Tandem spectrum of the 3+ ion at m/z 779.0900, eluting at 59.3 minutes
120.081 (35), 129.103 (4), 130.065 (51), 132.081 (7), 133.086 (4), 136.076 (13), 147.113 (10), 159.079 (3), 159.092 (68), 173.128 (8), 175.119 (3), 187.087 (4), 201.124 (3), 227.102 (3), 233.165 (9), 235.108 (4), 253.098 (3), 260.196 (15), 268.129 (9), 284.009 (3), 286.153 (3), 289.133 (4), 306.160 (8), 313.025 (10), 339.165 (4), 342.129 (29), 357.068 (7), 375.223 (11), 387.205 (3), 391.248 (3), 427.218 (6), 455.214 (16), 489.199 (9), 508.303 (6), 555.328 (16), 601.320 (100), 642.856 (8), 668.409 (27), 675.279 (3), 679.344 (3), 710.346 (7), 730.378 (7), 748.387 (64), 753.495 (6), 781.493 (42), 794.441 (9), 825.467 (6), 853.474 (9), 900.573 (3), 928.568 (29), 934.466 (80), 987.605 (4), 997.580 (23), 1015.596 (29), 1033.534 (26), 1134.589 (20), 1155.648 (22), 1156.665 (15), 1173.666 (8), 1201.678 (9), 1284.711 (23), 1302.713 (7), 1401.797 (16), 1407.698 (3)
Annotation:
* 147.113 = y1 +K
* 260.196 = y2 +I
* 375.223 = y3 +D
* 601.320 = y5 +PE
* 748.387 = y6 +F
* 934.466 = y7 +W
* 1033.534 = y8 +V
* 1134.589 = y9 +T
* 1407.698 = y11 +SW
* 555.328 = b5
* 668.409 = b6 +I
* 781.493 = b7 +L
* 391.248 = b7++
* 928.568 = b8 +F
* 1015.596 = b9 +S
* 508.303 = b9++
* 1201.678 = b10 +W
* 1302.713 = b11 +T
* 1401.797 = b12 +V
* 794.441 = b13++ +W
* 129.103 = y1-H2O
* 730.378 = y6-H2O
* 997.580 = b9-H2O
* 1284.711 = b11-H2O
* 642.856 = b11-H2O++
* 753.495 = a7
* 900.573 = a8
* 987.605 = a9
* 173.128 = internal TV-CO
* 201.124 = internal TV
* 227.102 = internal PE
* 235.108 = internal FS
* 286.153 = internal VW
* 342.129 = internal PED
* 387.205 = internal WTV
* 455.214 = internal PEDI
* 489.199 = internal FPED
* 120.081 = imm(F)
* 159.092 = imm(W)
Likeliest peptide: GRVIEILFSWTVWFPEDIK (confidence 99%)
Elemental formula: C114H167N25O28 | Monoisotopic mass: 2334.2412 Da | Mass error: +3.0 ppm | Species: Homo sapiens | Precursor neutral mass: 2334.248 Da

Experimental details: The sample comes from Homo sapiens. Protease used: trypsin. Which fragmentation method? HCD.